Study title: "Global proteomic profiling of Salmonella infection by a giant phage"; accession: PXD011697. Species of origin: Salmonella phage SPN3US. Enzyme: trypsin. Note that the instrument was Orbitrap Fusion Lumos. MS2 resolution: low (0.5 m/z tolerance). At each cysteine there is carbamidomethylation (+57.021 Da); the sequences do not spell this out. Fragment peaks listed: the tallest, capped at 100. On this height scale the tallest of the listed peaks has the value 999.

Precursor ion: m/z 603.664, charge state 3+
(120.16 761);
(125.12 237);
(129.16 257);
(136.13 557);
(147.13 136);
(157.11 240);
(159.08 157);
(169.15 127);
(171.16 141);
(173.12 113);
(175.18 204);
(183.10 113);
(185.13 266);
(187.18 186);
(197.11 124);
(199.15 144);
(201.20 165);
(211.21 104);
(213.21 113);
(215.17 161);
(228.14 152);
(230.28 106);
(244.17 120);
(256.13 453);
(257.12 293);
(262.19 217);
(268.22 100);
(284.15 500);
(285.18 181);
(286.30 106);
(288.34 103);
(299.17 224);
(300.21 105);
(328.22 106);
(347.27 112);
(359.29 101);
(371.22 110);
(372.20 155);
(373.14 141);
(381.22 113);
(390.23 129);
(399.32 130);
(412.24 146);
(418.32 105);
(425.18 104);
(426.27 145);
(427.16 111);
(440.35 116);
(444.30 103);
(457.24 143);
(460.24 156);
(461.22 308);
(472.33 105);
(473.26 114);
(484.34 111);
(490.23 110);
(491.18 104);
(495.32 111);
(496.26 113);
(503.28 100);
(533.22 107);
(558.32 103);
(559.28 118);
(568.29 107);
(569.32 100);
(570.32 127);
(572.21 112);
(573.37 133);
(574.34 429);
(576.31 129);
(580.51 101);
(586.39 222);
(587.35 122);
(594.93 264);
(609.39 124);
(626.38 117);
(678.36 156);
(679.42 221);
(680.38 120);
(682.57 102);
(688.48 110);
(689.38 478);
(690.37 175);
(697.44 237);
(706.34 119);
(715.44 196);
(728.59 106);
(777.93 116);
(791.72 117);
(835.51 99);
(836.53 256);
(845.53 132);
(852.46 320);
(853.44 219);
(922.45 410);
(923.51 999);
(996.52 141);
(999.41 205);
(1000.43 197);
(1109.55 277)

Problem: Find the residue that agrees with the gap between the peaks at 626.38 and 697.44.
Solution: Between the peaks lies a gap of 71.06, matching alanine (A), for which the residue mass is 71.04.

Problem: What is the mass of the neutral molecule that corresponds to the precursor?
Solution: Subtract 1.00728 from the m/z and multiply the result by 3: 1807.970 Da.

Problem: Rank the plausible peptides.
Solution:
- LATLINALFYDLAQDK: 99%

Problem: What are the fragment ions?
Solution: 120.16 -> imm. F, 129.16 -> y1-H2O, 136.13 -> imm. Y, 147.13 -> y1, 157.11 -> a2, 185.13 -> b2, 244.17 -> y2-H2O, 262.19 -> y2, 268.22 -> b3-H2O, 372.20 -> y3-H2O, 381.22 -> b4-H2O, 390.23 -> y3, 399.32 -> b4, 461.22 -> y4, 574.34 -> y5, 609.39 -> b6-NH3 or b11-H2O^2, 626.38 -> b6, 679.42 -> b7-H2O, 689.38 -> y6, 690.37 -> y6 iso1, 697.44 -> b7, 852.46 -> y7, 853.44 -> y7 iso1, 999.41 -> y8

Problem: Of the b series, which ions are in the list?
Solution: b2, b4, b6 and b7.

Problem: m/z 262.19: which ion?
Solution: What appears at m/z 262.19 is y2, namely the last 2 residues (DK), charge 1+.

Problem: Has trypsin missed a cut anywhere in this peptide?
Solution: There are none.